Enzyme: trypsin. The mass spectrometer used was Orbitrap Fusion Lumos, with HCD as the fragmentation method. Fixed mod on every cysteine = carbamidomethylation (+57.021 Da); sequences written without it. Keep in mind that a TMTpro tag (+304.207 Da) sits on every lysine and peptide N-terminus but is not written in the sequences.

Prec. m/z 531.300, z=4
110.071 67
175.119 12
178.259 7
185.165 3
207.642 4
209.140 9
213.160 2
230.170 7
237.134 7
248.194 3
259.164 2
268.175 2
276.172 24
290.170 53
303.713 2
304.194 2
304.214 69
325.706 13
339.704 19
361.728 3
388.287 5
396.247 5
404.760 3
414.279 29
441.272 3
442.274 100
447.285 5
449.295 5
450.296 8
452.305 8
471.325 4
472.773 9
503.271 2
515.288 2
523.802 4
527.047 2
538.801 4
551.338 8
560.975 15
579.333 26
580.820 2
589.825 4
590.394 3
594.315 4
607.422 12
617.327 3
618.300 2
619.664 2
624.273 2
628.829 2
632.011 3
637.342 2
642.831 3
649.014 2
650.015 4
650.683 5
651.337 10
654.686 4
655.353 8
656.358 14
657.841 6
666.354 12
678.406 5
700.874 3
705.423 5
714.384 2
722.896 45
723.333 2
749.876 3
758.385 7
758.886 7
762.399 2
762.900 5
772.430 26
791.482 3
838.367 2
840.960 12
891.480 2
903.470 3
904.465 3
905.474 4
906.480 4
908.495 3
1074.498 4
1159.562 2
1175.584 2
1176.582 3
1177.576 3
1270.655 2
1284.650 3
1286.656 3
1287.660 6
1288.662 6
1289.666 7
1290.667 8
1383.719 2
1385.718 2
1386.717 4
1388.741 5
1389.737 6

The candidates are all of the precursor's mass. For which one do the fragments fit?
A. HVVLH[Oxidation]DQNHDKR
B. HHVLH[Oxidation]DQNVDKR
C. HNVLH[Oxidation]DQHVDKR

Option B.

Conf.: very likely
Assigned peaks:
110.071	H immonium
175.119	y1
185.165	int VL-CO
209.140	int HV-CO
213.160	int VL
237.134	int HV
290.170	b2^2
304.214	y2^2
339.704	b3^2
361.728	y3^2
396.247	b4^2
414.279	a1
442.274	b1
472.773	b5^2
503.271	int HVLH[Oxidation]
515.288	y10^3
523.802	y6-NH3^2
527.047	precursor-NH3^4
551.338	a2
560.975	y11^3
579.333	b2
580.820	y7-H2O^2
589.825	y7^2
590.394	y2-NH3
594.315	b7^2
607.422	y2
642.831	b8-NH3^2
651.337	b8^2
657.841	y8-NH3^2
666.354	y8^2
678.406	b3
700.874	b9^2
705.423	y3-NH3
714.384	y9-NH3^2
722.896	y9^2
749.876	b10-NH3^2
758.385	b10^2
758.886	b10^2 M+1
772.430	y10^2
791.482	b4
840.960	y11^2
1284.650	b8-NH3
1383.719	b9-NH3